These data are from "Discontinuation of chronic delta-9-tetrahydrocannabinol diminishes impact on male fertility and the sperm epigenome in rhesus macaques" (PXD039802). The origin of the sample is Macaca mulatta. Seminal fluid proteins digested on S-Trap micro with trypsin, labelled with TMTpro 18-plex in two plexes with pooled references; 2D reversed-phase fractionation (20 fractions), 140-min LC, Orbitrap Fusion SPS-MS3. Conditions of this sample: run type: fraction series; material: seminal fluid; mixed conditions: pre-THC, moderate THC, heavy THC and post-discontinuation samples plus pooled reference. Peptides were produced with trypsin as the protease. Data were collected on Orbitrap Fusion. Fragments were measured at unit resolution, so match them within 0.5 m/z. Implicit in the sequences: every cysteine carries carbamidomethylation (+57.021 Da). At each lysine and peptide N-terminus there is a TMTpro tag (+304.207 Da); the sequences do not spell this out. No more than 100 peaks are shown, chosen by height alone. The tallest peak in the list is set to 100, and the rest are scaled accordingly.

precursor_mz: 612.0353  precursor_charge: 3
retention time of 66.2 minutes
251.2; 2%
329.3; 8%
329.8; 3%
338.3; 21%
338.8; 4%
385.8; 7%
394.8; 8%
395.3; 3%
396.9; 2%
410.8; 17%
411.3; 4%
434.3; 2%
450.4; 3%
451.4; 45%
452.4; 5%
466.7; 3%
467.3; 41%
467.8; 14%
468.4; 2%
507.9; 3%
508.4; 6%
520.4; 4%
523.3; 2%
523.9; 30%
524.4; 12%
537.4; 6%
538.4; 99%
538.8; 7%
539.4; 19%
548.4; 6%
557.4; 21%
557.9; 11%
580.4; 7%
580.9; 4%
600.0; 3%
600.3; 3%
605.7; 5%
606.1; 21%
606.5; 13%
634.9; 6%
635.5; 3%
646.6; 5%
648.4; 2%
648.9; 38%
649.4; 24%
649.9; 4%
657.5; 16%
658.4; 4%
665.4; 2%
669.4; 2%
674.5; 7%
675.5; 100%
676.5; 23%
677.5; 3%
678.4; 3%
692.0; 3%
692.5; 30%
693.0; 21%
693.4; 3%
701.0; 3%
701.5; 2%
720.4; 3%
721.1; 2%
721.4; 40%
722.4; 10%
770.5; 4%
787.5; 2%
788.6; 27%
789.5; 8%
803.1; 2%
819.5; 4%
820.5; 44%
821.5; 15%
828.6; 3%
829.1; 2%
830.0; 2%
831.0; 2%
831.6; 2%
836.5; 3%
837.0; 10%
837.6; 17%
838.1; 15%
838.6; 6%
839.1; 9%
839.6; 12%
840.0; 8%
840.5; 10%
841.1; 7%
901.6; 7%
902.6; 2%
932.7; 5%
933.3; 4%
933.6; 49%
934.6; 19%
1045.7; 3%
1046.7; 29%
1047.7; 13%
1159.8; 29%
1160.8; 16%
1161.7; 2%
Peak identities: 451.4: y1+ | 538.4: y2+ | 675.5: y3+ | 338.3: y3++ | 788.6: y4+ | 394.8: y4++ | 901.6: y5+ | 507.9: y6++ | 557.4: y7++ | 701.0: y10++ | 721.4: b4+ | 820.5: b5+ | 410.8: b5++ | 933.6: b6+ | 467.3: b6++ | 1046.7: b7+ | 523.9: b7++ | 1159.8: b8+ | 580.4: b8++ | 648.9: b9++ | 692.5: b10++ | 520.4: y2-H2O+ | 657.5: y3-H2O+ | 770.5: y4-H2O+ | 452.4: y1+ M+1 | 676.5: y3+ M+1 | 722.4: b4+ M+1 | 789.5: y4+ M+1 | 821.5: b5+ M+1 | 902.6: y5+ M+1 | 934.6: b6+ M+1 | 1047.7: b7+ M+1 | 1160.8: b8+ M+1
Candidate peptides:
1. EATDVIIIHSK [99%]
Error: -0.9 ppm | Cleavages seen: 8 of 10 | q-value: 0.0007 | Source protein: Aminopeptidase (ANPEP, F6VKN1) | Position in protein: 116-126 | Measured neutral mass: 1833.084 Da